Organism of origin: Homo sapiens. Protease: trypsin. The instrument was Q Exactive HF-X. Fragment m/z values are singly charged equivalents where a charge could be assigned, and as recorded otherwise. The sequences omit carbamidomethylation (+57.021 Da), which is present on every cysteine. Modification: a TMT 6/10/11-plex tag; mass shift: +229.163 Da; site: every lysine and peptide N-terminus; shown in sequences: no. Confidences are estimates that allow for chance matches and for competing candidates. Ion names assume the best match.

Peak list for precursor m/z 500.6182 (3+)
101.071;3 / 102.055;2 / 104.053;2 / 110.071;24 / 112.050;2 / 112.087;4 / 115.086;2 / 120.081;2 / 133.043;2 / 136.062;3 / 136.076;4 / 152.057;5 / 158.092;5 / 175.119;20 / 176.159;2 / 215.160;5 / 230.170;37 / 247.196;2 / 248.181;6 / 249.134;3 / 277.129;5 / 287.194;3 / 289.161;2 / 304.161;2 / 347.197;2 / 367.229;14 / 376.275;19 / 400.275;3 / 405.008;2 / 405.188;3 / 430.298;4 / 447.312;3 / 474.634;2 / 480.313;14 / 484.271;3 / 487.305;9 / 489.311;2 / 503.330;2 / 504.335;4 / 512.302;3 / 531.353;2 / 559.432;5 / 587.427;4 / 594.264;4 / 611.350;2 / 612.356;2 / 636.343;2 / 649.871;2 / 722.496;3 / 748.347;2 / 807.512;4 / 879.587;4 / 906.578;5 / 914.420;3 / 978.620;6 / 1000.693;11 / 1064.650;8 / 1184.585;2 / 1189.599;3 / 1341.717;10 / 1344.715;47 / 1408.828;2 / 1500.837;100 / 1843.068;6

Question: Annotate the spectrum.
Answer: 175.119 y1, 594.264 y5, 587.427 b1, 807.512 b3, 906.578 b4, 489.311 b5²⁺, 1064.650 b6, 158.092 y1-NH3, 559.432 a1, 722.496 a2, 112.087 R-NH3 immonium, 133.043 C(cam) immonium, 136.076 Y immonium, 230.170 cleaved tag

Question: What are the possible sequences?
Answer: KYGVASTCR
Estimated probability: 0.99
Lower-ranked matches: nothing close

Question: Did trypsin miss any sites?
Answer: After K1; 1 in total.

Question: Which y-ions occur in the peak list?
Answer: y1 and y5.